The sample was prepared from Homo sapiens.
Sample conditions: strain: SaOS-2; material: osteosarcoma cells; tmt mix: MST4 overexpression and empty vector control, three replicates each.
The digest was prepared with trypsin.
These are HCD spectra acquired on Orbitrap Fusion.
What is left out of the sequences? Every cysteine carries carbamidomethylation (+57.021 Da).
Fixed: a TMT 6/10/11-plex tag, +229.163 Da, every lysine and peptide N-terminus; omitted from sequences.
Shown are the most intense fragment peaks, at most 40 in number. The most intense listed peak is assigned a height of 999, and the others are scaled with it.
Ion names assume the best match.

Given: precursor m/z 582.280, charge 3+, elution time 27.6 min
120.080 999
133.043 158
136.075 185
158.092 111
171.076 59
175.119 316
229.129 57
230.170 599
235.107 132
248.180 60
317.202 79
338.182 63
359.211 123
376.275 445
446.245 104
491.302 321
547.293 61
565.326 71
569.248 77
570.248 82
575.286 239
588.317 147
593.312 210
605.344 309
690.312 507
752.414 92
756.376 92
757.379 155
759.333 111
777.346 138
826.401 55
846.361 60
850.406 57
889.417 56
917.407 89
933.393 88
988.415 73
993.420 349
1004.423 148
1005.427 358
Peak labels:
120.080  F immonium
230.170  cleaved tag
359.211  b1+
376.275  y1+
446.245  b2+
491.302  y2+
547.293  a3+
575.286  b3+
588.317  y3-NH3+
605.344  y3+
690.312  b4+
752.414  y4+
759.333  b5-H2O+
777.346  b5+
850.406  y5-NH3+
993.420  b7+
Shortlist:
* ESEDSTDFNDK - confident
Matched intensity: 62%; Bonds covered: 9 of 10; Precursor neutral mass: 1743.818 Da